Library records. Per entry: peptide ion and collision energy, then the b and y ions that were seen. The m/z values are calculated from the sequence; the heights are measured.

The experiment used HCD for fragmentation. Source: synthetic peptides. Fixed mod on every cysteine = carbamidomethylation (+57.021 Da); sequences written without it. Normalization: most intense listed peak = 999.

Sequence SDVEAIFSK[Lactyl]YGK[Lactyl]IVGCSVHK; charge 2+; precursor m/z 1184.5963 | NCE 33
147.113 44 = y1, 203.066 85 = b2, 284.172 368 = y2, 302.135 316 = b3, 383.240 57 = y3, 431.177 348 = b4, 470.272 179 = y4, 502.214 999 = b5, 615.298 311 = b6, 687.324 141 = y6
762.367 88 = b7, 849.399 36 = b8, 1049.515 47 = b9, 1141.080 36 = y19^2+, 1156.614 158 = y10, 1469.716 34 = b12

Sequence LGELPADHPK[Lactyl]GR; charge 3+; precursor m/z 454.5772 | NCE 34
171.113 221 = b2, 175.119 264 = y1, 232.140 42 = y2, 265.158 35 = y4^2+, 300.155 221 = b3, 333.688 125 = y5^2+, 391.201 77 = y6^2+, 426.720 139 = y7^2+, 432.257 50 = y3, 475.246 999 = y8^2+
529.309 784 = y4, 531.788 84 = y9^2+, 624.820 40 = y11^2+, 666.368 390 = y5, 781.395 143 = y6, 852.432 177 = y7, 949.485 450 = y8, 1062.569 20 = y9

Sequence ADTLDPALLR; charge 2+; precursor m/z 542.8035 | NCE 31
175.119 118 = y1, 187.071 167 = b2, 285.192 71 = y5^2+, 288.119 208 = b3, 288.203 31 = y2, 342.706 18 = y6^2+, 399.248 7 = y7^2+, 401.203 20 = b4, 401.287 22 = y3, 449.771 2 = y8^2+
472.324 44 = y4, 507.285 1 = y9^2+, 516.230 11 = b5, 569.377 999 = y5, 613.283 4 = b6, 684.404 360 = y6, 797.404 2 = b8, 797.488 124 = y7, 898.536 65 = y8, 910.488 1 = b9
1013.563 11 = y9

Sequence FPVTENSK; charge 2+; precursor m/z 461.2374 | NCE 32
147.113 153 = y1, 234.145 59 = y2, 245.128 221 = b2, 339.177 19 = y6^2+, 344.197 33 = b3, 348.188 97 = y3, 387.703 999 = y7^2+, 445.245 14 = b4, 477.230 70 = y4, 574.287 24 = b5
578.278 564 = y5, 677.346 519 = y6, 688.330 10 = b6, 774.399 307 = y7

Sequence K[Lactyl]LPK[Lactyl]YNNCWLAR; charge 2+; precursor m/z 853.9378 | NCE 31
175.119 999 = y1, 246.156 624 = y2, 314.207 686 = b2, 359.240 433 = y3, 411.260 297 = b3, 545.319 288 = y4, 611.376 102 = b4, 648.811 12 = y9^2+, 674.821 134 = b9^2+, 697.338 5 = y10^2+
705.350 9 = y5, 774.440 45 = b5, 888.483 8 = b6, 1002.525 24 = b7, 1162.556 58 = b8, 1296.615 9 = y9, 1393.668 11 = y10, 1532.757 7 = b11

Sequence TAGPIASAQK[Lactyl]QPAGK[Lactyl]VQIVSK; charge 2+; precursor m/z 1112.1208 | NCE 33
147.113 59 = y1, 230.114 45 = b3, 234.145 189 = y2, 333.213 147 = y3, 440.250 78 = b5, 446.297 147 = y4, 511.287 90 = b6, 574.356 161 = y5, 673.424 104 = y6, 797.415 60 = b9
873.540 56 = y7, 930.562 105 = y8, 997.531 45 = b10, 1001.599 35 = y9, 1098.652 999 = y10, 1125.590 57 = b11, 1226.710 113 = y11, 1426.826 132 = y12, 1554.885 48 = y13, 1625.922 85 = y14
1712.954 147 = y15, 1783.991 105 = y16

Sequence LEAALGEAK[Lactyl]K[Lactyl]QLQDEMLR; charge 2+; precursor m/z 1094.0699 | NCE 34
175.119 598 = y1, 243.134 659 = b2, 288.203 174 = y2, 314.171 793 = b3, 385.208 408 = b4, 419.243 301 = y3, 548.286 588 = y4, 663.313 297 = y5, 684.356 78 = b7, 791.372 422 = y6
904.456 583 = y7, 973.007 61 = y16^2+, 1032.514 660 = y8, 1037.528 178 = y17^2+, 1232.630 999 = y9, 1432.746 637 = y10, 1503.784 555 = y11, 1632.826 281 = y12, 1689.848 947 = y13, 1802.932 208 = y14

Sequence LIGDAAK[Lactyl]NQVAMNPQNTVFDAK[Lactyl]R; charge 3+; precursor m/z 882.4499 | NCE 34
175.119 999 = y1, 227.175 84 = b2, 375.235 119 = y2, 446.272 685 = y3, 561.299 351 = y4, 708.367 923 = y5, 782.383 380 = y13^2+, 807.436 477 = y6, 812.412 427 = b15^2+, 908.484 344 = y7
1022.527 254 = y8

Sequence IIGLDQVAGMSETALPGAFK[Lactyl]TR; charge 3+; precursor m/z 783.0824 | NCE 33
175.119 164 = y1, 227.175 58 = b2, 276.167 26 = y2, 284.197 42 = b3, 424.735 234 = y7^2+, 481.277 36 = y8^2+, 512.308 26 = b5, 623.351 35 = y4, 694.388 56 = y5, 739.435 53 = b7
751.410 129 = y6, 810.472 39 = b8, 848.462 999 = y7, 867.493 42 = b9, 961.547 74 = y8, 998.534 78 = b10, 1032.584 43 = y9

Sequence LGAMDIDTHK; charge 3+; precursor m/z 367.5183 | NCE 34
142.589 49 = y2^2+, 147.113 999 = y1, 171.113 520 = b2, 242.150 342 = b3, 284.172 571 = y2, 385.219 597 = y3, 430.203 104 = y7^2+, 500.246 665 = y4, 613.330 442 = y5, 728.357 884 = y6
859.398 202 = y7